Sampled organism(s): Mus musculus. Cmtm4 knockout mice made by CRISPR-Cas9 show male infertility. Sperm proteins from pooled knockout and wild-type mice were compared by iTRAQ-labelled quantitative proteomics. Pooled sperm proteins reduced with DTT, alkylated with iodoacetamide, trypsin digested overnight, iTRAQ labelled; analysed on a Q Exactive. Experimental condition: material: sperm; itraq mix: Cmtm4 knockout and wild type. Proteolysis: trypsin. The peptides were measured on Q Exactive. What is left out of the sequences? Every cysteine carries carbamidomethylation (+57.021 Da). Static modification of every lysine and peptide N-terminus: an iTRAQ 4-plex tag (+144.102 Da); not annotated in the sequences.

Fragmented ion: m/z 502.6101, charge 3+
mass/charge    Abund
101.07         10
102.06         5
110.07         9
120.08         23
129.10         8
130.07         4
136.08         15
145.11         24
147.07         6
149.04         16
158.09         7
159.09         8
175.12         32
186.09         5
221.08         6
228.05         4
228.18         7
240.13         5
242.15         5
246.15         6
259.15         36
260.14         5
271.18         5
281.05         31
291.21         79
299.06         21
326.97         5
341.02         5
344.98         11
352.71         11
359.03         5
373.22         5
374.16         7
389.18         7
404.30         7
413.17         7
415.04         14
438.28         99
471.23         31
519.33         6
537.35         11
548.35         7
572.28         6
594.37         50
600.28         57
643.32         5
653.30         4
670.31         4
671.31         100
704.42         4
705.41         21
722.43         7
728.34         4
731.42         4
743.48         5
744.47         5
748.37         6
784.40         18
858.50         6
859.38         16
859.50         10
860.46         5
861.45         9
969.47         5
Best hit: NPDEALQGVFK
Chance of being right: 99%
Modifications: only the fixed ones
Formula: C62[13C]6H108N16[15N]2O20
Calculated monoisotopic mass: 1504.8129 Da
Error: -3.0 ppm
Bond coverage: 9 of 10
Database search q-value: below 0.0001
Protein match: Tubulin polymerization-promoting protein family member 2 (Tppp2, Q0P5Y3)
Species: Mus musculus
Order taken from the database: P2-D3
What each peak is: 671.31 [b5]; 438.28 [y2]; 291.21 [y1]; 600.28 [b4]; 594.37 [y4]; 259.15 [b1]; 471.23 [b3]; 145.11 [cleaved tag]; 120.08 [F immonium]; 705.41 [y5-NH3]; 784.40 [b6]; 537.35 [y3]; 101.07 [Q immonium]; 158.09 [internal QG-CO]; 722.43 [y5]; 413.17 [internal PDEA]; 572.28 [a4]; 643.32 [a5]; 969.47 [b8]; 102.06 [E immonium]; 186.09 [internal QG]; 242.15 [internal LQ]; 653.30 [b5-H2O]